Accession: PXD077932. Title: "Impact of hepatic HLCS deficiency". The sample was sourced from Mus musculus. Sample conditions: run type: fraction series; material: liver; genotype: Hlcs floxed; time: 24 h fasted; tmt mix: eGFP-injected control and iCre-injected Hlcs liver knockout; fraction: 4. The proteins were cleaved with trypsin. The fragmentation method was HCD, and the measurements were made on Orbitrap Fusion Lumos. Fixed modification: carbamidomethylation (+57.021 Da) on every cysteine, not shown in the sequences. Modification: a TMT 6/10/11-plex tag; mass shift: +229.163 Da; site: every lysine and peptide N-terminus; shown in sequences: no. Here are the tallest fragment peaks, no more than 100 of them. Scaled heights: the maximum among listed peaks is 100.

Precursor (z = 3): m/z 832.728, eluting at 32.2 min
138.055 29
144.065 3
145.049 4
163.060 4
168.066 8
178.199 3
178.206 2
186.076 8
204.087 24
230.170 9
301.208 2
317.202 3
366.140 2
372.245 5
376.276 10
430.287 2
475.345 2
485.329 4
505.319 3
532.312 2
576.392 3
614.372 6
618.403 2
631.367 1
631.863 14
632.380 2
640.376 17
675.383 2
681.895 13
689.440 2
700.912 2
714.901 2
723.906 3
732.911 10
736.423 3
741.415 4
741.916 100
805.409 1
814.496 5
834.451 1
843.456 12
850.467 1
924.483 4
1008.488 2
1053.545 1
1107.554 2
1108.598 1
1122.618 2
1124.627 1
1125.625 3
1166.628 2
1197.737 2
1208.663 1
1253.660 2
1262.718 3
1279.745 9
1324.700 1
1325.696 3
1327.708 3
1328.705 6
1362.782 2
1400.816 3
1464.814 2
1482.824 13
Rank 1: SLN(HexNAc2Hex5)CTVK (fairly high)
Modifications: an N-glycan of composition HexNAc2Hex5 on N3 | Molecular formula: C95[13C]8H176N14[15N]2O51S | Share of listed intensity explained: 66% | Precursor neutral mass: 2495.162 Da | Stretches of unproven order: none
Peaks accounted for: 376.276 y1+ +K, 475.345 y2+ +V, 576.392 y3+ +T, 736.423 y4+ +C, 850.467 y5+ +N, 317.202 b1+ +S, 430.287 b2+ +L, 805.409 b5+ +NCT, 138.055 ox HexNAc fragment, 144.065 ox HexNAc fragment, 168.066 ox HexNAc-2H2O, 186.076 ox HexNAc-H2O, 204.087 ox HexNAc, 366.140 ox HexHexNAc, 640.376 Y0++, 741.916 Y1++, 843.456 Y2++, 924.483 Y3++, 1279.745 Y0+, 1482.824 Y1+, 230.170 tag ion